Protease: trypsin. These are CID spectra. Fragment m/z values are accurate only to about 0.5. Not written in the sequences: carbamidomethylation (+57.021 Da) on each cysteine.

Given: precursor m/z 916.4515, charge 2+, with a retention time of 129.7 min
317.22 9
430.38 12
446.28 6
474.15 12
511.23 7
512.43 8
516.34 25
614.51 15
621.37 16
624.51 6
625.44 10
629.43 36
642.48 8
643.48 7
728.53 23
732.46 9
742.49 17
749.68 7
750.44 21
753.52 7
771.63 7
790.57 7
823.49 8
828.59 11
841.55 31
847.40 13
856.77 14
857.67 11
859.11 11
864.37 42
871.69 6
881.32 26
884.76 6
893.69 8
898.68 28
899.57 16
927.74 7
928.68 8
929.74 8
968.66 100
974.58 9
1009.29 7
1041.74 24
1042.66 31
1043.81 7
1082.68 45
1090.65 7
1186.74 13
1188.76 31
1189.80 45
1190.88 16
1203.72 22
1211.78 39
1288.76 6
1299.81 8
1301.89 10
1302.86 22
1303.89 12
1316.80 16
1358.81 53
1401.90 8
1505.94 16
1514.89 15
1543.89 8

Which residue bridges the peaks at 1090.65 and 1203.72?
It works out to 113.07, which fits leucine or isoleucine (L/I) (residue mass 113.08).

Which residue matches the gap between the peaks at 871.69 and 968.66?
The separation is 96.97, consistent with proline (P) at residue mass 97.05.

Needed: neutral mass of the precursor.
1830.888 Da, which is the difference m/z − 1.00728 multiplied by 2.

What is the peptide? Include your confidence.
{"DPNFFENPEILNINR": "very high, 99%"}

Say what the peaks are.
y4 = 516.34, y5 = 629.43, y6 = 742.49, y7 = 871.69, y8 = 968.66, y9 = 1082.68, y10 = 1211.78, y11 = 1358.81, y12 = 1505.94, y12++ = 753.52, y14++ = 859.11, b4 = 474.15, b5 = 621.37, b6 = 750.44, b7 = 864.37, b9 = 1090.65, b10 = 1203.72, b11 = 1316.80, b13 = 1543.89, b6-H2O = 732.46, b7-NH3 = 847.40, a4 = 446.28, a11 = 1288.76